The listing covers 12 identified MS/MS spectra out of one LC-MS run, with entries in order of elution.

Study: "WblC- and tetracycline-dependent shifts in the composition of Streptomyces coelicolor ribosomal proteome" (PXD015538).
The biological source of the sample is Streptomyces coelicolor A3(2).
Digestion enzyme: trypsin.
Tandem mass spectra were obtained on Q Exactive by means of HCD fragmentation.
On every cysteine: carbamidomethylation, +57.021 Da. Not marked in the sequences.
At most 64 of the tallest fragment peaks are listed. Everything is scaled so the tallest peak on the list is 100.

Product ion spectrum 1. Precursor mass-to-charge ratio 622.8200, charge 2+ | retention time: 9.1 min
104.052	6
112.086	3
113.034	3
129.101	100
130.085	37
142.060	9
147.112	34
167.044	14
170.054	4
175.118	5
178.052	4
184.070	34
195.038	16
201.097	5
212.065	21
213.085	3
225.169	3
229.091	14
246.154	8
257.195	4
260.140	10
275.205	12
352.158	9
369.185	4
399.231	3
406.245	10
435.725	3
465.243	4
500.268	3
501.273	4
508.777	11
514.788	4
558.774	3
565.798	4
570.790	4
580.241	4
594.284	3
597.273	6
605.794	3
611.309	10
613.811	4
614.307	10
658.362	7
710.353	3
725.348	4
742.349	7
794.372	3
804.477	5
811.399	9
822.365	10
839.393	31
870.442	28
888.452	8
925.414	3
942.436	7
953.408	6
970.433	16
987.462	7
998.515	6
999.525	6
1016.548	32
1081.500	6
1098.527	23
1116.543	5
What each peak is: {"147.112": "y_1", "275.205": "y_2", "406.245": "y_3", "804.477": "y_6", "1016.548": "y_8", "508.777": "y_8++", "565.798": "y_9++", "229.091": "b_2", "597.273": "b_5", "710.353": "b_6", "839.393": "b_7", "970.433": "b_8", "1098.527": "b_9", "129.101": "y_1-H2O", "130.085": "y_1-NH3", "257.195": "y_2-H2O", "999.525": "y_8-NH3", "500.268": "y_8-NH3++", "212.065": "b_2-NH3", "580.241": "b_5-NH3", "822.365": "b_7-NH3", "953.408": "b_8-NH3", "1081.500": "b_9-NH3", "201.097": "a_2", "811.399": "a_7", "942.436": "a_8", "613.811": "p-H2O++", "614.307": "p-NH3++", "213.085": "internal PD", "260.140": "internal MK", "369.185": "internal PDR", "399.231": "internal RLE", "611.309": "internal PDRLE", "742.349": "internal PDRLEM", "104.052": "immonium M", "112.086": "immonium R-NH3"}
Possible sequences:
#1 NNPDRLEMKK	very strong, 99%
Modified residues: none | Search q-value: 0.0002 | Precursor neutral mass: 1243.625 Da | Residues the ladder does not order: P3-D4

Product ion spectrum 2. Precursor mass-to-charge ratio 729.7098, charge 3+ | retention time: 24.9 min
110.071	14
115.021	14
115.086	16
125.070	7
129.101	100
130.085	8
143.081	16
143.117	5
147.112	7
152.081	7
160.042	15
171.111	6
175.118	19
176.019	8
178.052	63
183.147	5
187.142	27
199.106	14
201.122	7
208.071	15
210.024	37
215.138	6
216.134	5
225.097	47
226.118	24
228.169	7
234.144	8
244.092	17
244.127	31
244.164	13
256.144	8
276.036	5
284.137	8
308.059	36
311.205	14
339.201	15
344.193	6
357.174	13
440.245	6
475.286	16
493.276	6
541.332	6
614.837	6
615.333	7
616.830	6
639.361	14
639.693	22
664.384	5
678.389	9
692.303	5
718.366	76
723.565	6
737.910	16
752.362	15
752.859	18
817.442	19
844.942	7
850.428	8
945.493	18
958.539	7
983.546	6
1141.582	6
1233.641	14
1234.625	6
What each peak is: {"147.112": "y_1", "234.144": "y_2", "475.286": "y_4", "718.366": "y_7", "817.442": "y_8", "945.493": "y_10", "143.081": "b_2", "244.127": "b_3", "1141.582": "b_12", "129.101": "y_1-H2O", "130.085": "y_1-NH3", "344.193": "y_3-H2O", "125.070": "b_2-H2O", "226.118": "b_3-H2O", "339.201": "b_4-H2O", "440.245": "b_5-H2O", "115.086": "a_2", "216.134": "a_3", "244.092": "internal GAD", "357.174": "internal DLQ"}
Possible sequences:
#1 AATITAKPTGDNTGAVGADLQSK	strong, 90%
Modified residues: none | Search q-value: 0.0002 | Precursor neutral mass: 2186.108 Da | Residues the ladder does not order: I4-N12, G14-A15, G17-D19, L20-Q21

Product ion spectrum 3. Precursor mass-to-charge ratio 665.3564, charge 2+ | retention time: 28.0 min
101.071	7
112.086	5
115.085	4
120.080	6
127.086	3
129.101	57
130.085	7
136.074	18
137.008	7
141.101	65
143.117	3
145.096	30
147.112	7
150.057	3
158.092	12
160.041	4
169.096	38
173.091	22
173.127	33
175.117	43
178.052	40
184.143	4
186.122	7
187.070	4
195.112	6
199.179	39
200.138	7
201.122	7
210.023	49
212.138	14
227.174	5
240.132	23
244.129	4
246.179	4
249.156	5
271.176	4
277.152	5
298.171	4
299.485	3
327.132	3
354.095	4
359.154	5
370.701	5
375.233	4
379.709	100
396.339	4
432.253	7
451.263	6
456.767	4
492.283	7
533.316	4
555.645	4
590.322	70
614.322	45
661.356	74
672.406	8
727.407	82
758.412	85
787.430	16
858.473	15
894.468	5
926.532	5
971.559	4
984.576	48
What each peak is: {"175.117": "y_1", "672.406": "y_5", "787.430": "y_6", "858.473": "y_7", "971.559": "y_8", "173.091": "b_2", "244.129": "b_3", "359.154": "b_4", "158.092": "y_1-NH3", "145.096": "a_2", "101.071": "immonium Q", "112.086": "immonium R-NH3"}
Possible sequences:
#1 TAADLADQLKQR	strong, 90%
Modified residues: none | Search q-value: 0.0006 | Precursor neutral mass: 1328.698 Da | Residues the ladder does not order: T1-A2, Q8-Q11

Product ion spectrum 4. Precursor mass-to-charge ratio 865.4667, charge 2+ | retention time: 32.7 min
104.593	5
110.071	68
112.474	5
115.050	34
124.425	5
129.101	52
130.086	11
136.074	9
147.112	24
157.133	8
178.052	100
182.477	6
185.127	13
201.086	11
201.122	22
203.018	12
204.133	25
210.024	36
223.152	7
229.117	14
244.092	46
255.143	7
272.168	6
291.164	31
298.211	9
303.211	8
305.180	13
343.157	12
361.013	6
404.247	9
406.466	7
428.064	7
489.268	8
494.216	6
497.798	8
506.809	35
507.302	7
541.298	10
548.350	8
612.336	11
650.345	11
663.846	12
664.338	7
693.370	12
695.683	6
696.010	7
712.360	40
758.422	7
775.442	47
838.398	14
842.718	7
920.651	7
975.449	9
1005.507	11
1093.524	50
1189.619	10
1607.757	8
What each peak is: {"147.112": "y_1", "204.133": "y_2", "291.164": "y_3", "404.247": "y_4", "612.336": "y_6", "229.117": "b_2", "1005.507": "b_9", "1189.619": "b_11", "663.846": "b_12++", "129.101": "y_1-H2O", "130.086": "y_1-NH3", "201.122": "a_2", "110.071": "immonium H"}
Possible sequences:
#1 VELQNGHQVLAHISGK	very strong, 99%
Modified residues: none | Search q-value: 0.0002 | Precursor neutral mass: 1728.919 Da | Residues the ladder does not order: V1-E2, L3-V9

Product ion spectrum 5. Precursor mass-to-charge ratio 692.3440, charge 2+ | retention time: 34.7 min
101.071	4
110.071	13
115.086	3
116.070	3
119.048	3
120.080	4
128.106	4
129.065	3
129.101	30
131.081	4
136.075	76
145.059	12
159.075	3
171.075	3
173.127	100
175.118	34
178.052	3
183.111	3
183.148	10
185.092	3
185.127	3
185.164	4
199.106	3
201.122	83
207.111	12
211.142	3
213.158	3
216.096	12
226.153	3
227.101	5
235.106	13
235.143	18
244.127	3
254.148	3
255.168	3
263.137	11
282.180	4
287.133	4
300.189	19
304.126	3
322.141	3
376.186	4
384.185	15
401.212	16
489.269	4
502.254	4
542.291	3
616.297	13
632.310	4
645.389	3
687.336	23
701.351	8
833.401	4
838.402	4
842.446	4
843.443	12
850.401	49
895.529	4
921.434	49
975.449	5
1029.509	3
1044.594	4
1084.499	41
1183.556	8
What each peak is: {"175.118": "y_1", "401.212": "y_3", "502.254": "y_4", "616.297": "y_5", "687.336": "y_6", "850.401": "y_7", "921.434": "y_8", "1084.499": "y_9", "1183.556": "y_10", "201.122": "b_2", "300.189": "b_3", "287.133": "y_2-NH3", "384.185": "y_3-NH3", "183.111": "b_2-H2O", "282.180": "b_3-H2O", "173.127": "a_2", "185.164": "internal LV-CO", "199.106": "internal TP", "207.111": "internal YA-CO", "213.158": "internal LV", "216.096": "internal NT", "227.101": "internal PE", "235.106": "internal YA", "235.143": "internal VY-CO", "263.137": "internal VY", "136.075": "immonium Y"}
Possible sequences:
#1 SLVYAYANTPER	very strong, 99%
Modified residues: none | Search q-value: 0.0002 | Precursor neutral mass: 1382.673 Da | Residues the ladder does not order: S1-L2, P10-E11

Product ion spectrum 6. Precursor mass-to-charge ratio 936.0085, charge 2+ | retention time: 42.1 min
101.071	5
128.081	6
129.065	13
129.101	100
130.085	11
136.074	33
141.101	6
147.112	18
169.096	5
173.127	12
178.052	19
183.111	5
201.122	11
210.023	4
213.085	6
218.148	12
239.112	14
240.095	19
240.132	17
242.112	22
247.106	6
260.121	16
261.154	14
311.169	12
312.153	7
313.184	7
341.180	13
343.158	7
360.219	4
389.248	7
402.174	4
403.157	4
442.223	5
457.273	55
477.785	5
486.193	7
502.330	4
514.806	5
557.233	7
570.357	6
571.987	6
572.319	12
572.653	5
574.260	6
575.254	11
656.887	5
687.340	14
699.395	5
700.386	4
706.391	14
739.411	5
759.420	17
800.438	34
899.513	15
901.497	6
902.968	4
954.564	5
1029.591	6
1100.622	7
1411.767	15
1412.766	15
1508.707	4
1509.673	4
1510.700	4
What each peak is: {"147.112": "y_1", "261.154": "y_3", "389.248": "y_4", "502.330": "y_5", "901.497": "y_9", "1029.591": "y_10", "1100.622": "y_11", "1411.767": "y_14", "706.391": "y_14++", "260.121": "b_3", "129.101": "y_1-H2O", "130.085": "y_1-NH3", "242.112": "b_3-H2O", "341.180": "b_4-H2O", "442.223": "b_5-H2O", "312.153": "internal PDV", "343.158": "internal NDI", "1412.766": "y_14 M+1"}
Possible sequences:
#1 TGTVTPDVAKAVNDIKGGK	very strong, 99%
Modified residues: none | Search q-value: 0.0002 | Precursor neutral mass: 1870.002 Da | Residues the ladder does not order: T1-T3, V4-T5, P6-V8, A11-D14

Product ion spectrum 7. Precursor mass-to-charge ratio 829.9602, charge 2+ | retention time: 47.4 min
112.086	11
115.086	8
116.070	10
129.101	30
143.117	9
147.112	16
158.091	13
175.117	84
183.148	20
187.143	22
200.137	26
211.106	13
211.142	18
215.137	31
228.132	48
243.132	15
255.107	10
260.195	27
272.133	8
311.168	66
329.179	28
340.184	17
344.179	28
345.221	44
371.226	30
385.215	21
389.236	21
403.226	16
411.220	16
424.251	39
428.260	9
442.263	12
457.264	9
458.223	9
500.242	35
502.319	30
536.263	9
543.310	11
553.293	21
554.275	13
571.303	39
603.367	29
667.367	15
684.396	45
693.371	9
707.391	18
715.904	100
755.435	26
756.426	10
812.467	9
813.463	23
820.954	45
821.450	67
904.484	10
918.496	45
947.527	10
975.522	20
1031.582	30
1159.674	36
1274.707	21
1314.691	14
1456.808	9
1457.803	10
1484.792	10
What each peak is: {"175.117": "y_1", "345.221": "y_3", "684.396": "y_6", "755.435": "y_7", "918.496": "y_8", "1031.582": "y_9", "1159.674": "y_10", "1274.707": "y_11", "715.904": "y_12++", "385.215": "b_3", "500.242": "b_4", "904.484": "b_7", "975.522": "b_8", "1314.691": "b_11", "693.371": "b_12++", "1484.792": "b_13", "158.091": "y_1-NH3", "667.367": "y_6-NH3", "707.391": "y_12-NH3++", "211.106": "b_2-H2O", "947.527": "a_8", "1456.808": "a_13", "820.954": "p-H2O++", "821.450": "p-NH3++", "183.148": "internal PL-CO", "211.142": "internal PL", "215.137": "internal LE-CO", "243.132": "internal LE", "272.133": "internal DR", "340.184": "internal PLE", "411.220": "internal APLE", "112.086": "immonium R-NH3", "1457.803": "a_13 M+1"}
Possible sequences:
#1 IDRDKLYAPLEAVR	very strong, 99%
Modified residues: none | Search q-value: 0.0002 | Precursor neutral mass: 1657.906 Da | Residues the ladder does not order: I1-D2, P9-E11

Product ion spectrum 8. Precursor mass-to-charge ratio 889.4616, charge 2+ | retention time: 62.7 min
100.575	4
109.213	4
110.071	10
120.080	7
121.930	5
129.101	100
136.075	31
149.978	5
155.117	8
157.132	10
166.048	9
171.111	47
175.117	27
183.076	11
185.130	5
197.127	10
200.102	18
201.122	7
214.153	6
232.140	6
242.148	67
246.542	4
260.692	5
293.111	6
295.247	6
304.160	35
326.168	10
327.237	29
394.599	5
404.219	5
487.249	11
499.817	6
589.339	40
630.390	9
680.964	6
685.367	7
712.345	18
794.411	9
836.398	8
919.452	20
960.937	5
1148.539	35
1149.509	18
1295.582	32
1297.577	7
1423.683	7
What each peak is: {"175.117": "y_1", "232.140": "y_2", "589.339": "y_5", "919.452": "y_8", "1148.539": "y_11", "1295.582": "y_12", "1423.683": "y_13", "712.345": "y_13++", "171.111": "b_2", "242.148": "b_3", "630.390": "b_6", "487.249": "b_10++", "214.153": "a_3", "120.080": "immonium F"}
Possible sequences:
#1 LGAIKFGGDNSEPFLGR	very strong, 99%
Modified residues: none | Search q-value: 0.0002 | Precursor neutral mass: 1776.909 Da | Residues the ladder does not order: L1-G2, G7-D9, S11-E12, P13-L15

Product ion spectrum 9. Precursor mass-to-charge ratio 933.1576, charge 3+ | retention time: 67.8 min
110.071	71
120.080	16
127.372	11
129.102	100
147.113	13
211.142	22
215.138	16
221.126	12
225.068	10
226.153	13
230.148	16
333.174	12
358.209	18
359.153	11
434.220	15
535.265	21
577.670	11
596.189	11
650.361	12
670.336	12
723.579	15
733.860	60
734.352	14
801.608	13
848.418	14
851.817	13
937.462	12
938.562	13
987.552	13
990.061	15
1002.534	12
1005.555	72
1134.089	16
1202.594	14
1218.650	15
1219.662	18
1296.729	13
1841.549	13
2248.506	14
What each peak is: {"147.113": "y_1", "333.174": "y_3", "434.220": "y_4", "535.265": "y_5", "1005.555": "y_9", "1218.650": "y_11", "733.860": "b_15++", "129.102": "y_1-H2O", "987.552": "y_9-H2O", "358.209": "internal PLF", "110.071": "immonium H", "120.080": "immonium F", "1219.662": "y_11 M+1"}
Possible sequences:
#1 STGGTKPATLETGHQINVPLFITTGEK	strong, 90%
Modified residues: none | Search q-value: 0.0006 | Precursor neutral mass: 2796.451 Da | Residues the ladder does not order: S1-Q15, N17-V18, P19-I22, G25-E26

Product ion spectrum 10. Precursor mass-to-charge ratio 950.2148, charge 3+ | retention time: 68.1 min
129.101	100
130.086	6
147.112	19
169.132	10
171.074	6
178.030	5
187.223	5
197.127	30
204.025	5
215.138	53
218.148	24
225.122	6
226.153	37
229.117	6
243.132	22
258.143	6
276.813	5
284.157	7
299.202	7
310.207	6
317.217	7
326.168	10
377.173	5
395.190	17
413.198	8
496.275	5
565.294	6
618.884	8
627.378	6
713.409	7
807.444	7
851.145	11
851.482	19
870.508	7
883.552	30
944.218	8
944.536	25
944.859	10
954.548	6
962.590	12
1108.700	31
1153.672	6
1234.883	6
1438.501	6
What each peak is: {"147.112": "y_1", "218.148": "y_2", "317.217": "y_3", "883.552": "y_8", "1108.700": "y_10", "618.884": "y_12++", "243.132": "b_2", "129.101": "y_1-H2O", "130.086": "y_1-NH3", "225.122": "b_2-H2O", "326.168": "b_3-H2O", "413.198": "b_4-H2O", "215.138": "a_2", "944.536": "p-NH3+++", "169.132": "internal PV-CO", "197.127": "internal PV", "226.153": "internal PK", "229.117": "internal DL", "258.143": "internal KE", "310.207": "internal PVL"}
Possible sequences:
#1 ELTSLGLKEAKDLVDGAPKPVLEKVAK	strong, 90%
Modified residues: none | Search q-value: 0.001 | Precursor neutral mass: 2847.623 Da | Residues the ladder does not order: E1-L2, T3-D15, G16-A17, P18-K19, P20-K24

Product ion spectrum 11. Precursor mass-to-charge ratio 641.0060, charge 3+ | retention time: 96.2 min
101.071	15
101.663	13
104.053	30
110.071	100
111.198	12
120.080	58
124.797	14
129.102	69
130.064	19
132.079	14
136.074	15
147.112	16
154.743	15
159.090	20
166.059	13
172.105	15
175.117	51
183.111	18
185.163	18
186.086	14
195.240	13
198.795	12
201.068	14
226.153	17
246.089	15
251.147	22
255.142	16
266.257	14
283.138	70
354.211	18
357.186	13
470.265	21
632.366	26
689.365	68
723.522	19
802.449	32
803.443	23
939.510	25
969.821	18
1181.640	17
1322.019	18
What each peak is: {"175.117": "y_1", "689.365": "y_6", "802.449": "y_7", "939.510": "y_8", "470.265": "y_8++", "1181.640": "y_10", "246.089": "b_2", "283.138": "internal PGQ", "101.071": "immonium Q", "104.053": "immonium M", "110.071": "immonium H", "159.090": "immonium W"}
Possible sequences:
#1 MNPGQVLEIHLGWLASR	strong, 90%
Modified residues: none | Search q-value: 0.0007 | Precursor neutral mass: 1919.996 Da | Residues the ladder does not order: M1-N2, P3-L7, E8-I9, G12-S16

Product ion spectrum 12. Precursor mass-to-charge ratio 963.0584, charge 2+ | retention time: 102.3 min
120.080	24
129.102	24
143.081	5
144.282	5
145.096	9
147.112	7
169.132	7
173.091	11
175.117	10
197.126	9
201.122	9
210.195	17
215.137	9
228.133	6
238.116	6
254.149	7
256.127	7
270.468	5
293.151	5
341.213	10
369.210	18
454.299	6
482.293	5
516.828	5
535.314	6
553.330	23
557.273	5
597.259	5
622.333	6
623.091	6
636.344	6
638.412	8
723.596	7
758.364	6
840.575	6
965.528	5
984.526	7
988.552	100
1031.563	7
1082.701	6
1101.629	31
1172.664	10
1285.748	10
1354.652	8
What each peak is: {"175.117": "y_1", "636.344": "y_5", "988.552": "y_9", "1101.629": "y_10", "1172.664": "y_11", "1285.748": "y_12", "173.091": "b_2", "369.210": "b_4", "254.149": "b_3-H2O", "145.096": "a_2", "341.213": "a_4", "169.132": "internal VP-CO", "197.126": "internal VP", "201.122": "internal SL", "238.116": "internal PTG-H2O", "256.127": "internal PTG", "482.293": "internal PTGLL", "553.330": "internal PTGLLA", "120.080": "immonium F"}
Possible sequences:
#1 TAVPTGLLALPGVVSLFNR	strong, 90%
Modified residues: none | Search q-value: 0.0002 | Precursor neutral mass: 1924.102 Da | Residues the ladder does not order: T1-A2, V3-P4, T5-L7, P11-V14, S15-N18